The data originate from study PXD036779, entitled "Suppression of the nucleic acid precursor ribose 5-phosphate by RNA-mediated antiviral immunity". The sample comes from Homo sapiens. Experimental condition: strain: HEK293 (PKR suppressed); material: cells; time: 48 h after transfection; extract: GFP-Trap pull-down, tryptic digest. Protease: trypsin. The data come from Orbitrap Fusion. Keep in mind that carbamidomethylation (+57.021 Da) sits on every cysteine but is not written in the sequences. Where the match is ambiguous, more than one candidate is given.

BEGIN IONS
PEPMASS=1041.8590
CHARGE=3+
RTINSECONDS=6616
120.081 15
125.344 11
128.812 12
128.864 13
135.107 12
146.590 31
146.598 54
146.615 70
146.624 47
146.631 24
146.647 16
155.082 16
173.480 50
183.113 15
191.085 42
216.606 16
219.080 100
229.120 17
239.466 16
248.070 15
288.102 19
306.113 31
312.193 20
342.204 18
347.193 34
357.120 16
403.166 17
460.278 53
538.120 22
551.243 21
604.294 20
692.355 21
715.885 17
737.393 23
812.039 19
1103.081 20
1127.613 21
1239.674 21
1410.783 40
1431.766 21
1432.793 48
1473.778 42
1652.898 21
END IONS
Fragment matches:
  219.080 b2+
  460.278 y4+
  191.085 a2+
  1473.778 y13+
  347.193 y3+
  306.113 b3+
  737.393 y13++
  1239.674 y11+
  288.102 b3-H2O+
  342.204 internal LEV
  403.166 internal CLE
  155.082 b2-CH4SO+
  120.081 imm F
Possible identities:
- M[Oxidation]ASCLEVLDLFLNQPHM[Oxidation]VLSSFVLAEK: 60%
Measured neutral mass: 3122.555 Da